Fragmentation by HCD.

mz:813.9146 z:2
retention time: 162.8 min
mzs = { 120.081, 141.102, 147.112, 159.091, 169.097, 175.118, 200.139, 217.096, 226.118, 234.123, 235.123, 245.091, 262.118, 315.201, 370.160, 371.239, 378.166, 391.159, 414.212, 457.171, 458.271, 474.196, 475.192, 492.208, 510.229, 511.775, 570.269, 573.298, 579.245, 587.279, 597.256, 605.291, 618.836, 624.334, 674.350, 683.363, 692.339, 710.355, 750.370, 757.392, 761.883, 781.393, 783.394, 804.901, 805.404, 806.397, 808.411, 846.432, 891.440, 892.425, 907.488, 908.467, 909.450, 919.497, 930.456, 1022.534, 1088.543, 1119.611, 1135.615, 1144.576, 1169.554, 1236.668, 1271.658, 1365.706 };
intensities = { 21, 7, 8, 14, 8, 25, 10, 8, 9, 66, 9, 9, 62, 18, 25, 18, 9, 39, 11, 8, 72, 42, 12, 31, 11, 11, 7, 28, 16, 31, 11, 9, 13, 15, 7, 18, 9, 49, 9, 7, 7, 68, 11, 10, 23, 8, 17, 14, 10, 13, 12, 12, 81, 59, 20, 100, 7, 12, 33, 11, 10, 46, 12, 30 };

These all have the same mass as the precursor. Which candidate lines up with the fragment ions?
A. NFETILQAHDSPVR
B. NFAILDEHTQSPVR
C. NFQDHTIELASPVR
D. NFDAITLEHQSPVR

Candidate A.

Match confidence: 99%
Peak identities: {"immonium F": 120.081, "y1": 175.118, "a2": 234.123, "b2-NH3": 245.091, "b2": 262.118, "y3": 371.239, "int(FET)": 378.166, "b3": 391.159, "y4": 458.271, "b4-H2O": 474.196, "b4": 492.208, "y9(2+)": 511.775, "y5": 573.298, "b5-H2O": 587.279, "b5": 605.291, "y11(2+)": 618.836, "y12-H2O(2+)": 674.350, "y12(2+)": 683.363, "y6-H2O": 692.339, "y6": 710.355, "y7": 781.393, "p-H2O(2+)": 804.901, "p-NH3(2+)": 805.404, "b7": 846.432, "y8-H2O": 891.440, "y8-NH3": 892.425, "y8": 909.450, "y9": 1022.534, "y10": 1135.615, "b10": 1169.554, "y11": 1236.668, "y12": 1365.706}